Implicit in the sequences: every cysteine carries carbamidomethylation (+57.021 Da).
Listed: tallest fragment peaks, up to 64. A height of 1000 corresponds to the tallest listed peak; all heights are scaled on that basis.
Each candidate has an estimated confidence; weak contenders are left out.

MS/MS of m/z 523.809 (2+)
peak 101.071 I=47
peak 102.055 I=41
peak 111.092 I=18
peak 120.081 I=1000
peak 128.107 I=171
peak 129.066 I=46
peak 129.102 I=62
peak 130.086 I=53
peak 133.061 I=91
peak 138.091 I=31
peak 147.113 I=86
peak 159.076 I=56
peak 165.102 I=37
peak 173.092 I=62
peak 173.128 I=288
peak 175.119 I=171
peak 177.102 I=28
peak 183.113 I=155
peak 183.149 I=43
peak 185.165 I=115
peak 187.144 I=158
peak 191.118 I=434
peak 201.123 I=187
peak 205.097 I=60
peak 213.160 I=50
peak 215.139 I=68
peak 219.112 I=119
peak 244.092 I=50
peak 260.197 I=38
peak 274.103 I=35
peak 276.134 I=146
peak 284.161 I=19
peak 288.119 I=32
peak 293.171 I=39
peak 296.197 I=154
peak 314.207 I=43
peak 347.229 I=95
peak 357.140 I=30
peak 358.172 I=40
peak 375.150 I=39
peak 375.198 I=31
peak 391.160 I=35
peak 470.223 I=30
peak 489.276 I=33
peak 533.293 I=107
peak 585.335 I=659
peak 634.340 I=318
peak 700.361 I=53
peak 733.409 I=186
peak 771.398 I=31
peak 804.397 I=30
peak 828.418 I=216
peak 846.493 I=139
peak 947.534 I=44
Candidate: VTLVTGESLK 99%
Mods: none
Bonds covered: 8 of 9
Observed mass: 1045.603 Da
Peptide ends: one end was not made by the enzyme
Interpreted peaks:
E immonium	102.055
y1-H2O+	129.102
y1-NH3+	130.086
y1+	147.113
a2+	173.128
b2-H2O+	183.113
b2+	201.123
y2+	260.197
int. GES	274.103
int. TGE	288.119
b3-H2O+	296.197
b3+	314.207
y3+	347.229
int. TGES	375.150
y5+	533.293
y6+	634.340
y7+	733.409
y8+	846.493
y9+	947.534

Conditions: Sample from Synechococcus elongatus PCC 7942 = FACHB-805. Isolated thylakoid membranes digested in-solution with trypsin (Rapigest, ammonium bicarbonate), C18 StageTip desalting; nanoLC-MS/MS on a Q Exactive in data-dependent top-10 mode; label-free quantification in Progenesis QI. Conditions of this sample: strain: PCC 7942; material: isolated thylakoid membranes; genotype: wild type; medium: BG11; treatment: growth light (40 µmol photons m-2 s-1); time: 14 days. Proteins were subjected to digestion with trypsin. Mass spectrometer: Q Exactive.